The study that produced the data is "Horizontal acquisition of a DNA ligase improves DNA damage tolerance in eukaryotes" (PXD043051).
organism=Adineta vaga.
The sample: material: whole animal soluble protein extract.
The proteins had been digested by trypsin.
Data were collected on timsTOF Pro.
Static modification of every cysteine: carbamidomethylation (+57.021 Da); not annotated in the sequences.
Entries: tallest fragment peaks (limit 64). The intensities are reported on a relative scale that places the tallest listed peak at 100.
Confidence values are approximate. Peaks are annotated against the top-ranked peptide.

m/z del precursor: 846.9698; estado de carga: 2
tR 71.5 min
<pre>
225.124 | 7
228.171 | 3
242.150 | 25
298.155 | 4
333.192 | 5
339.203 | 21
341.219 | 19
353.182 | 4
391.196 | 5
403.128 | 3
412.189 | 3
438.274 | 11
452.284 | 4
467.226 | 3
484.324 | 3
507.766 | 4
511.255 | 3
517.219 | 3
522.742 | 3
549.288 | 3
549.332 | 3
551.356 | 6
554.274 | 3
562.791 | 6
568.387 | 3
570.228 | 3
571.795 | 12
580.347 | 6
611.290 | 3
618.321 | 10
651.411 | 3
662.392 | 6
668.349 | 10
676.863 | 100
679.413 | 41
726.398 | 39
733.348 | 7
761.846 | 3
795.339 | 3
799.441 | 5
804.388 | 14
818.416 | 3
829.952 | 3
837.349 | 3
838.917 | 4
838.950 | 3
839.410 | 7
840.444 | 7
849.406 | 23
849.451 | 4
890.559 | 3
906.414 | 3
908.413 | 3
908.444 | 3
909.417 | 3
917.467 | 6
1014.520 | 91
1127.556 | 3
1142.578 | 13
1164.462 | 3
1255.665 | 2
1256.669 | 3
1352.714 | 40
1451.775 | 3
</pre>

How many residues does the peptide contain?
Residue count: 15.

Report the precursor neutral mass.
1691.925 Da, from (m/z − 1.00728) × 2.

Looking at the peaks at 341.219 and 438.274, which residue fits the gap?
The spacing of 97.055 matches proline (P), whose residue mass is 97.053.

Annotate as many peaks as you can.
| m/z | ion |
|---|---|
| 391.196 | y3 +ESR |
| 618.321 | y5 +NL |
| 733.348 | y6 +D |
| 804.388 | y7 +A |
| 917.467 | y8 +L |
| 1014.520 | y9 +P |
| 507.766 | y9++ |
| 1142.578 | y10 +Q |
| 571.795 | y10++ |
| 1255.665 | y11 +L |
| 1352.714 | y12 +P |
| 676.863 | y12++ |
| 1451.775 | y13 +V |
| 726.398 | y13++ |
| 242.150 | b2 +LQ |
| 341.219 | b3 +V |
| 438.274 | b4 +P |
| 551.356 | b5 +L |
| 679.413 | b6 +Q |
| 562.791 | y10-H2O++ |
| 668.349 | y12-NH3++ |
| 225.124 | b2-NH3 |
| 662.392 | b6-NH3 |
| 339.203 | int(PLQ) |
| 452.284 | int(LQPL) |
| 511.255 | int(PLADN) |
| 1256.669 | y11 M+1 |

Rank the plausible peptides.
* LQVPLQPLADNLESR, probability 99%

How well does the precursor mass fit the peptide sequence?
The expected m/z is 846.9676, making the error +2.6 ppm.

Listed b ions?
b2, b3, b4, b5 and b6.